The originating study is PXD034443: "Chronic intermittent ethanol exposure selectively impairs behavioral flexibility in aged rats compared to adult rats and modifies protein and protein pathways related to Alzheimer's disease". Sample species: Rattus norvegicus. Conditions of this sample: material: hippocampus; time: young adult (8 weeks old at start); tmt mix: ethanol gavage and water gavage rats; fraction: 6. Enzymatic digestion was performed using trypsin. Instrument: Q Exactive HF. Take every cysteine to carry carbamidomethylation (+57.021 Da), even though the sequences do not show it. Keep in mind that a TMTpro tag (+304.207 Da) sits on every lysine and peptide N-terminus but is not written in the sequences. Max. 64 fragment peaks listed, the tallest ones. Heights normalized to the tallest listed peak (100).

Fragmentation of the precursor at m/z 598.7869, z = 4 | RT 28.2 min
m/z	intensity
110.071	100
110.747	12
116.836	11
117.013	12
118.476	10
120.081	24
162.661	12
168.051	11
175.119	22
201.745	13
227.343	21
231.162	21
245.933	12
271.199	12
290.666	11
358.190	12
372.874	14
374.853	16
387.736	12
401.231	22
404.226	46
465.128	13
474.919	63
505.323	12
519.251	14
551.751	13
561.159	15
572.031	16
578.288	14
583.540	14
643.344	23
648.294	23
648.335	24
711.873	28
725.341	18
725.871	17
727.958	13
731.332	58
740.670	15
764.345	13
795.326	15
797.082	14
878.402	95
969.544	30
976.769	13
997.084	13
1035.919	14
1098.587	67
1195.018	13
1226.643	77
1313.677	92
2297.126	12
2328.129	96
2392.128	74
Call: RGPGEPAEQSHFM(ox)EDGTAR
ID confidence: 0.99
Elemental formula: C93[13C]7H155N29[15N]2O35S | Theoretical neutral mass: 2391.1198 Da | Mass error: -0.6 ppm | Intensity explained: 56% | Organism: Rattus norvegicus | Measured neutral mass: 2391.118 Da | Order not fixed by the main ion series: G2-E5, P6-A7, G16-A18
Peak assignments: {"immonium H": 110.07, "immonium F": 120.08, "y1+": 175.12, "b1++": 231.16, "b5++": 401.23, "y4+": 404.23, "y5+": 519.25, "y6+": 648.29, "b10-H2O++": 648.34, "b11++": 725.87, "y7-CH4SO+": 731.33, "y7+": 795.33, "y8-CH4SO+": 878.40, "b7+": 969.54, "b8+": 1098.59, "b9+": 1226.64, "b10+": 1313.68, "p+": 2392.13}